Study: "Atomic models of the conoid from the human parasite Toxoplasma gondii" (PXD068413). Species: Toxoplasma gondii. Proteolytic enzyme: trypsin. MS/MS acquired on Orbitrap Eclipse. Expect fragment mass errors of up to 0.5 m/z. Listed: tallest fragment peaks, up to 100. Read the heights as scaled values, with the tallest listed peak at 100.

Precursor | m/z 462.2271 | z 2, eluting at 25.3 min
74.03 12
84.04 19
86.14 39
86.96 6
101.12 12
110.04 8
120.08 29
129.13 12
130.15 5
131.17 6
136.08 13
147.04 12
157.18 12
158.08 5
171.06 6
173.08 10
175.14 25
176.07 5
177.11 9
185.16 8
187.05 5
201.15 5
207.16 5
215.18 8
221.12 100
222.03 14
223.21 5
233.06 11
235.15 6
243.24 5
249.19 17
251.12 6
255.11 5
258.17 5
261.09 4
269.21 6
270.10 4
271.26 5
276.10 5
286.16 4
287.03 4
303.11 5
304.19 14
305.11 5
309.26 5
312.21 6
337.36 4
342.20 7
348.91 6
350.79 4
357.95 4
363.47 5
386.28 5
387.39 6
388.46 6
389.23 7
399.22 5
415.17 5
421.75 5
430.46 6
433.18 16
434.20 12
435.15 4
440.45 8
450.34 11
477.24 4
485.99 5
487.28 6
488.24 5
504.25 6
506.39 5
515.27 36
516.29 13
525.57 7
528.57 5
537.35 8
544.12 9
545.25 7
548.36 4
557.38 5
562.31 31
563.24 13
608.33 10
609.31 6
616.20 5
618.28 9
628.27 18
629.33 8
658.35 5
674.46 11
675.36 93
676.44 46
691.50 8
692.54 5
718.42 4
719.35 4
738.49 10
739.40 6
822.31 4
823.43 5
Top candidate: TFLEEER (prob. 99%)
Mods: none; Elemental formula: C40H62N10O15; Theoretical neutral mass: 922.4396 Da; Precursor error: +0.0 ppm; Matched intensity: 43%; Order not fixed by the main ion series: T1-F2
Identified fragments:
74.03 a1
86.14 L/I immonium
120.08 F immonium
157.18 y1-H2O
175.14 y1
221.12 a2
249.19 b2
286.16 y2-H2O
304.19 y2
415.17 y3-H2O
433.18 y3
562.31 y4
563.24 y4 isotope
658.35 y5-NH3
675.36 y5
676.44 y5 isotope